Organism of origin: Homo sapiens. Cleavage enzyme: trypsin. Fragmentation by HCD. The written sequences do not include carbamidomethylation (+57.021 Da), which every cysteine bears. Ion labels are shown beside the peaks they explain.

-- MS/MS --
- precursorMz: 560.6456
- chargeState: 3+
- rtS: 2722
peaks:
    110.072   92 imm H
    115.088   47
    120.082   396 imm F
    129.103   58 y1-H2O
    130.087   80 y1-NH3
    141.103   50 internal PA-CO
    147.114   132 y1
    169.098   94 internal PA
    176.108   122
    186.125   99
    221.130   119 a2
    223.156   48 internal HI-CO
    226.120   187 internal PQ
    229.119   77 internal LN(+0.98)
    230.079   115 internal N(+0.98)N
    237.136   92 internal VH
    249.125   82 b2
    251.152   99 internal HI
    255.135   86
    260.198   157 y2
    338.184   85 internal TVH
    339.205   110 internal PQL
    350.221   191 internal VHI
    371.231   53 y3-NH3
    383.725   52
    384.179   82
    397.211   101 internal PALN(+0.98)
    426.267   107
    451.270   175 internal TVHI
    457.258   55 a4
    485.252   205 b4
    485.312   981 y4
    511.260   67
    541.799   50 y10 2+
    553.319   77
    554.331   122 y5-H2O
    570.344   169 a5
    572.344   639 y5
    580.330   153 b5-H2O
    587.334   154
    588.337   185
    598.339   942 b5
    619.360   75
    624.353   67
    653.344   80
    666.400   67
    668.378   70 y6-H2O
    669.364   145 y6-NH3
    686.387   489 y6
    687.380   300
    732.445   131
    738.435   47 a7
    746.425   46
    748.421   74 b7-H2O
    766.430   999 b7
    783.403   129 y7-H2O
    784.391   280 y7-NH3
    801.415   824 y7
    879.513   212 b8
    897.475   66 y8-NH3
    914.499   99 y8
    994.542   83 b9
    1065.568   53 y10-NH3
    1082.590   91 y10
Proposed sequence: FTVHIPALN(+0.98)NSPQLK [fairly confident, 95%]
Elemental formula: C77H122N20O22
Theoretical neutral mass: 1678.9043 Da
Precursor error: +6.4 ppm
Protein match: Sorting nexin-15 (SNX15, Q9NRS6)
Protein positions: 106-120
Organism: Homo sapiens
Residues whose order the peaks leave open: F1-T2, V3-H4, P6-A7, P12-Q13